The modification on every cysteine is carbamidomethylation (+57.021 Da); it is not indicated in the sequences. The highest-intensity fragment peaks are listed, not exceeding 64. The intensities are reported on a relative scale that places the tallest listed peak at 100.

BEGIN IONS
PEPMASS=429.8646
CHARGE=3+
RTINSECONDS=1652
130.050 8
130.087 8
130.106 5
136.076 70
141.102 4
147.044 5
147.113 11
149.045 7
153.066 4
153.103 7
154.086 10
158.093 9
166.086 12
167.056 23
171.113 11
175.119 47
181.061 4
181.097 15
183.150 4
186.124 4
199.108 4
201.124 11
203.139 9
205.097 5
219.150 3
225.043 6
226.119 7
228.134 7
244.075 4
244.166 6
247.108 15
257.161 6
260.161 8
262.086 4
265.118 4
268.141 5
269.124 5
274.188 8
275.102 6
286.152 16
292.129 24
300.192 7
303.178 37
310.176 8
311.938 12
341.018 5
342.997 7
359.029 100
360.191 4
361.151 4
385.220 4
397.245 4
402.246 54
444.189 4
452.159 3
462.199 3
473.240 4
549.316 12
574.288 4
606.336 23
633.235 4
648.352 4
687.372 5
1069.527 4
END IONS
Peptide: YQCTEGFVQR
Assignment confidence: near certain
Modified residues: only the fixed ones
Precursor mass error: +0.5 ppm
Share of listed intensity explained: 43%
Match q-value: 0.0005
From protein: Aggrecan core protein (ACAN, F7C3C6)
Location: 2609-2618
Taxon: Equus caballus
Residues the ladder does not order: Y1-Q2, T4-E5
Assignments: 136.076: imm(Y), 158.093: y1-NH3, 175.119: y1, 205.097: internal-GF, 228.134: internal-VQ, 244.075: internal-CT-H2O, 262.086: internal-CT, 275.102: b2-NH3, 286.152: y2-NH3, 292.129: b2, 303.178: y2, 385.220: y3-NH3, 402.246: y3, 452.159: b3, 549.316: y4, 606.336: y5

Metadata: The sample was obtained from Equus caballus. Sample details: material: synovial fluid; health: healthy; collection: post mortem, abattoir; extract: ProteoMiner low-abundance protein enrichment, on-bead tryptic digest. Enzymatic digestion was performed using trypsin. Measured on Q Exactive.